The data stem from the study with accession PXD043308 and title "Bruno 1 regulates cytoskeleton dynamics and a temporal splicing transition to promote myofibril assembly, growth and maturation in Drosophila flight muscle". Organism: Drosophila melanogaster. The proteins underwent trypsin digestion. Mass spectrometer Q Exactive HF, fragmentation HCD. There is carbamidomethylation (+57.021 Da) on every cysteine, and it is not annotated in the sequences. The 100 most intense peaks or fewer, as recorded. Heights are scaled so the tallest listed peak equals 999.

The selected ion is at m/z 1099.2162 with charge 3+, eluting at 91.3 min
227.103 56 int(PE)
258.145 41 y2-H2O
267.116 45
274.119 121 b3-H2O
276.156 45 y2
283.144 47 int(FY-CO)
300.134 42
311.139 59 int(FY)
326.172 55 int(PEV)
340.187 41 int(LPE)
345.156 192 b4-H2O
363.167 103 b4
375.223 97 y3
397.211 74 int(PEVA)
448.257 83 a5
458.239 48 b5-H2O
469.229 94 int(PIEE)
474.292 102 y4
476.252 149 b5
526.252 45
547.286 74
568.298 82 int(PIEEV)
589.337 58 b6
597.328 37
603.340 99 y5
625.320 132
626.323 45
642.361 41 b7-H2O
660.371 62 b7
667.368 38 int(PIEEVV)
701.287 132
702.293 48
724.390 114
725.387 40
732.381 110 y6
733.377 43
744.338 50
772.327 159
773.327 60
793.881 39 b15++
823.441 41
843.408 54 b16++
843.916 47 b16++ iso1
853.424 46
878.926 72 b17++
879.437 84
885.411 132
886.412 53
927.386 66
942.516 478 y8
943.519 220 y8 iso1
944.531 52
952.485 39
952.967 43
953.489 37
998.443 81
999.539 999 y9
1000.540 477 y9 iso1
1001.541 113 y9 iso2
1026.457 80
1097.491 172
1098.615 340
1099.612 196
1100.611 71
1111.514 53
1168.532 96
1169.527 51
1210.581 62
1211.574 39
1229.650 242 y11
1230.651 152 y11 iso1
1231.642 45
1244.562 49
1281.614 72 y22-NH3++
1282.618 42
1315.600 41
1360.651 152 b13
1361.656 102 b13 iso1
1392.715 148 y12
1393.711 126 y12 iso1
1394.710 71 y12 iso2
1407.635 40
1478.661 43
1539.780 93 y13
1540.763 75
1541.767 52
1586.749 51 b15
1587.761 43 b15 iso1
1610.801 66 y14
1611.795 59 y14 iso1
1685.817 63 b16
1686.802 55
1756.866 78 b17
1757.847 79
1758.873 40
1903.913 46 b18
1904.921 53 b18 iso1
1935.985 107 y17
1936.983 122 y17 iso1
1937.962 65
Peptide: GFSAILAGDYDHLPEVAFYMVGPIEEVVEK
Conf.: near certain
Mods: none; Chemical formula: C153H227N33O46S; Precursor error: +3.3 ppm; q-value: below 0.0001; Order not fixed by the main ion series: G1-A4, G8-L13, P14-E15, M20-V21, P23-I24, E29-K30